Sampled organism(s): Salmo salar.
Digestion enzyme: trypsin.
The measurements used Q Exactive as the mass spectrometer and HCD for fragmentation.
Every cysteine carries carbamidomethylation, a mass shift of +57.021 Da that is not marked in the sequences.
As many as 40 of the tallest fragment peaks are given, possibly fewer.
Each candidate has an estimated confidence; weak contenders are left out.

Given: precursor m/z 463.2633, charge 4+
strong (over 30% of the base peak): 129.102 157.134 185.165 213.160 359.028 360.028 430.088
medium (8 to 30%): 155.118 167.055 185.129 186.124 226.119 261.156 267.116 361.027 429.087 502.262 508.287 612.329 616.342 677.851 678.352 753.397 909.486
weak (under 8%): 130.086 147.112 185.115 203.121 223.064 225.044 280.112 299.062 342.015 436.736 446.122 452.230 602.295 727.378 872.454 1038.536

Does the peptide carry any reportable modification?
No modification to report.

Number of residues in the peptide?
Number of residues: 18.

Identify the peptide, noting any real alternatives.
#1 ALVLVMGKEGVHGGQLNK - 99%

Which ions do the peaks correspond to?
[(129.102, "y1-H2O"), (130.086, "y1-NH3"), (147.112, "y1"), (157.134, "a2"), (185.129, "b2"), (261.156, "y2"), (452.230, "y13 3+"), (612.329, "y12 2+"), (616.342, "y6"), (677.851, "y13 2+"), (678.352, "y13 2+ isotope"), (727.378, "y14 2+"), (753.397, "y7"), (909.486, "y9"), (1038.536, "y10")]

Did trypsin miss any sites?
1, namely after K8.